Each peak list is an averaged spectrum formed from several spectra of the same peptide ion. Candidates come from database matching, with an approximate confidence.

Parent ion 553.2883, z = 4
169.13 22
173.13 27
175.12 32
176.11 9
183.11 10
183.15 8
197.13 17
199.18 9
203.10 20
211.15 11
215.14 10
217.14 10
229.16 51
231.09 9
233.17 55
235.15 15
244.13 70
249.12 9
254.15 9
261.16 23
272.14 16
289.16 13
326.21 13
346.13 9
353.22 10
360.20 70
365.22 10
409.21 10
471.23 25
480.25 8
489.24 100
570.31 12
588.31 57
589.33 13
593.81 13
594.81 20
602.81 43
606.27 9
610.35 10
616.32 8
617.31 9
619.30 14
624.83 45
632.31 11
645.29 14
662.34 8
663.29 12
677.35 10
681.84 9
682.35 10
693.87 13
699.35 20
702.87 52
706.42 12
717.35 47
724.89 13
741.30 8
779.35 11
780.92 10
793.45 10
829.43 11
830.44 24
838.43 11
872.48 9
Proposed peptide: IFTEDGVSIPVTVIEVEANR with a sodium ion in place of a proton (+21.982 Da) (unlocalised) - 90%
Peak labels:
489.24 y4
244.13 internal GVS
360.20 y3
588.31 y5
233.17 a2
717.35 y6
175.12 y1
471.23 y4-H2O
830.44 y7
261.16 b2
699.35 y6-H2O
272.14 y2-NH3
289.16 y2
589.33 y5 13C

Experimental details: The sample comes from Escherichia coli. Fragmentation type: HCD.